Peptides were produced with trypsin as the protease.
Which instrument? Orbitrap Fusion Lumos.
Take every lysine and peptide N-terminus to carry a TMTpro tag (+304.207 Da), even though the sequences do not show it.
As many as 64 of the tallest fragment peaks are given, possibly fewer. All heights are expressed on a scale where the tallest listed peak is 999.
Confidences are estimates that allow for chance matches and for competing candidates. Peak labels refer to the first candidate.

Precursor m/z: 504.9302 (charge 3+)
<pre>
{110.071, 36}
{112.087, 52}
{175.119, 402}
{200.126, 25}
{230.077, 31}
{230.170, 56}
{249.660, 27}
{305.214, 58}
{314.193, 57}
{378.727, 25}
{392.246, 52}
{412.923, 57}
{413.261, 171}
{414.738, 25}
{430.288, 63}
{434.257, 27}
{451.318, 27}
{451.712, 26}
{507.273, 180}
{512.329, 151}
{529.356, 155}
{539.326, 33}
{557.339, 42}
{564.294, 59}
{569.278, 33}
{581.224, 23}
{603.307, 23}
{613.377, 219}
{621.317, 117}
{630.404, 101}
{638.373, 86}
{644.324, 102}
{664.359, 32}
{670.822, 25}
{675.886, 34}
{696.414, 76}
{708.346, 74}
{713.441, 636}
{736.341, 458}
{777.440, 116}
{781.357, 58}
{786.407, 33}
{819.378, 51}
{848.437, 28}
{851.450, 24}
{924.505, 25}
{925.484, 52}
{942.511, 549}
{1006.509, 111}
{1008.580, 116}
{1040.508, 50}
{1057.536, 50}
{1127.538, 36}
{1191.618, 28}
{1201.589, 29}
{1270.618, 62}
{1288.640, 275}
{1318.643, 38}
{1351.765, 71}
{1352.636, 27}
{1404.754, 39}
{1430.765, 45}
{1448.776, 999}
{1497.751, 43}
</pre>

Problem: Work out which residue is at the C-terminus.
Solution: That is arginine (R).

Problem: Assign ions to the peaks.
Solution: 175.119 y1, 430.288 y3, 529.356 y4, 630.404 y5, 777.440 y6, 1006.509 y9, 392.246 b1, 507.273 b2, 564.294 b3, 621.317 b4, 736.341 b5, 314.193 y2-NH3, 413.261 y3-NH3, 512.329 y4-NH3, 613.377 y5-NH3, 713.441 y6-CH4SO, 942.511 y9-CH4SO, 1057.536 y10-CH4SO, 603.307 b4-H2O, 819.378 b6-CH4SO, 708.346 a5, 230.077 int(DGG), 112.087 imm(R-NH3), 305.214 whole tag

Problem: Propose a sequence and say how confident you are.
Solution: SDGGDM[Oxidation]TVVRR [very strong, 99%]

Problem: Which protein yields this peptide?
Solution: Low-density lipoprotein receptor-related protein 2 (Lrp2, A2ARV4), residues 941 to 951.

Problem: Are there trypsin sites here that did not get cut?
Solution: 1 altogether: after R10.